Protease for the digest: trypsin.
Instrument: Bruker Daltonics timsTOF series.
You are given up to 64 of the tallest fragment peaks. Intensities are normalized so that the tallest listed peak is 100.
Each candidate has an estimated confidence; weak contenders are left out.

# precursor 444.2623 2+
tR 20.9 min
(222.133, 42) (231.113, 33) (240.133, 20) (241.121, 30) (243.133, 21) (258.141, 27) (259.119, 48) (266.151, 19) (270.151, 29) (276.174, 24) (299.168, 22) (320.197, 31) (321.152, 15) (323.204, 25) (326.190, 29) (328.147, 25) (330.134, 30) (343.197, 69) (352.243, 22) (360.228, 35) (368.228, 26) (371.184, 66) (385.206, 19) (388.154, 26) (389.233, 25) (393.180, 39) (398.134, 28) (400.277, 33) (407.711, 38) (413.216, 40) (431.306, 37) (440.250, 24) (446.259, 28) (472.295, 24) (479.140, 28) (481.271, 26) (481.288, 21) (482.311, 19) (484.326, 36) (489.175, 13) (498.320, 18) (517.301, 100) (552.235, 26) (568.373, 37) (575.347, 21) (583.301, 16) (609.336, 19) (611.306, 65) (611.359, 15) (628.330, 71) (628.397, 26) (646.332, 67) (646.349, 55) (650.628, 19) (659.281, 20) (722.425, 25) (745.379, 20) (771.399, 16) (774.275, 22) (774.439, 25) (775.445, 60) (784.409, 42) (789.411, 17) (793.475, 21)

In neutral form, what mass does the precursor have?
It is 886.510 Da, since (m/z − 1.00728) × 2 gives that value.

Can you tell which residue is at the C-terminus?
Lysine, K.

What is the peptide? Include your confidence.
LKEAGLEK
Confidence: almost certain, 98%
Other contenders: none

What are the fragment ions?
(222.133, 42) [?] (231.113, 33) [?] (240.133, 20) [?] (241.121, 30) [?] (243.133, 21) [?] (258.141, 27) [y2-H2O] (259.119, 48) [?] (266.151, 19) [?] (270.151, 29) [?] (276.174, 24) [?] (299.168, 22) [?] (320.197, 31) [?] (321.152, 15) [?] (323.204, 25) [?] (326.190, 29) [?] (328.147, 25) [?] (330.134, 30) [?] (343.197, 69) [?] (352.243, 22) [?] (360.228, 35) [?] (368.228, 26) [?] (371.184, 66) [?] (385.206, 19) [?] (388.154, 26) [?] (389.233, 25) [y3] (393.180, 39) [?] (398.134, 28) [?] (400.277, 33) [?] (407.711, 38) [?] (413.216, 40) [?] (431.306, 37) [?] (440.250, 24) [?] (446.259, 28) [y4] (472.295, 24) [?] (479.140, 28) [?] (481.271, 26) [b5-H2O] (481.288, 21) [?] (482.311, 19) [?] (484.326, 36) [?] (489.175, 13) [?] (498.320, 18) [?] (517.301, 100) [y5] (552.235, 26) [?] (568.373, 37) [?] (575.347, 21) [?] (583.301, 16) [?] (609.336, 19) [?] (611.306, 65) [?] (611.359, 15) [?] (628.330, 71) [y6-H2O] (628.397, 26) [?] (646.332, 67) [y6] (646.349, 55) [?] (650.628, 19) [?] (659.281, 20) [?] (722.425, 25) [?] (745.379, 20) [?] (771.399, 16) [?] (774.275, 22) [?] (774.439, 25) [y7] (775.445, 60) [?] (784.409, 42) [?] (789.411, 17) [?] (793.475, 21) [?]

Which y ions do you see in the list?
y3, y4, y5, y6 and y7.

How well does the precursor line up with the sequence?
m/z (calc) = 444.2635; error = -2.6 ppm.